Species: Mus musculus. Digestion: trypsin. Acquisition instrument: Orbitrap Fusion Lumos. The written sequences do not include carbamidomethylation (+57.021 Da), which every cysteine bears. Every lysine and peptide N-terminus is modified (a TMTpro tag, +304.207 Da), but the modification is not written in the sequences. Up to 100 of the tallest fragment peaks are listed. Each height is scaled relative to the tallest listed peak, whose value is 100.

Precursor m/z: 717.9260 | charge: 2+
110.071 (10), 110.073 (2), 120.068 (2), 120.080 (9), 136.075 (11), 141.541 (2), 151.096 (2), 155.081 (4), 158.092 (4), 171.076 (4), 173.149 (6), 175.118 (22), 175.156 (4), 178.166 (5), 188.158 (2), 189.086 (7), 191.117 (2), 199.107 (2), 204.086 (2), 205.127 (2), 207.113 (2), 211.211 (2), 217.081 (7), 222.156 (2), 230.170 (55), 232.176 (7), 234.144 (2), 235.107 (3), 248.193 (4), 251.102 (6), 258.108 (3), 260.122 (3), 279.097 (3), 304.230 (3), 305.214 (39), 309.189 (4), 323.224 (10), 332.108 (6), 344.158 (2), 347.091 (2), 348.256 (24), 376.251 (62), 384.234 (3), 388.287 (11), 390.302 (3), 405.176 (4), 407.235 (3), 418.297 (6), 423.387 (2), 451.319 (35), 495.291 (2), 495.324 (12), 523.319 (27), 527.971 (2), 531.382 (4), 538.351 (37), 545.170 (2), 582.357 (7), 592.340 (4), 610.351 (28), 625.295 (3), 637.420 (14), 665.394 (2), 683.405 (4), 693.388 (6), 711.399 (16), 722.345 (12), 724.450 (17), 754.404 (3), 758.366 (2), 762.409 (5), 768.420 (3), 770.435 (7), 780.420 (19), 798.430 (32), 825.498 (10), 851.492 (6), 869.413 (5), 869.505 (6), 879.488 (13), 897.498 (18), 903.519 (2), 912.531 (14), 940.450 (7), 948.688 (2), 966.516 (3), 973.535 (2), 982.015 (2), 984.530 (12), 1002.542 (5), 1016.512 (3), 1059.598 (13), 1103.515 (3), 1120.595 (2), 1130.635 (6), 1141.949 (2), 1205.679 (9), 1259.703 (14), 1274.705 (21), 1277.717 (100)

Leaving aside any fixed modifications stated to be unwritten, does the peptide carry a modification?
No modification to report.

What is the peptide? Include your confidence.
* AFSTSVSK | firm, 99%

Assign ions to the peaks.
451.319: y1
538.351: y2
637.420: y3
724.450: y4
825.498: y5
912.531: y6
1059.598: y7
376.251: b1
523.319: b2
610.351: b3
711.399: b4
798.430: b5
897.498: b6
984.530: b7
592.340: b3-H2O
693.388: b4-H2O
780.420: b5-H2O
879.488: b6-H2O
966.516: b7-H2O
348.256: a1
495.324: a2
582.357: a3
683.405: a4
770.435: a5
869.505: a6
171.076: int(ST-H2O)
189.086: int(ST)
207.113: int(FS-CO)
235.107: int(FS)
120.080: imm(F)
305.214: cleaved tag

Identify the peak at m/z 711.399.
m/z 711.399 is b4: the first 4 residues (AFST), charge 1+.

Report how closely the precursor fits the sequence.
Taking 717.9260 as the calculated m/z, the error equals -0.1 ppm.

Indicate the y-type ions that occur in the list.
y1, y2, y3, y4, y5, y6 and y7.

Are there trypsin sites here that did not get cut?
Zero missed sites.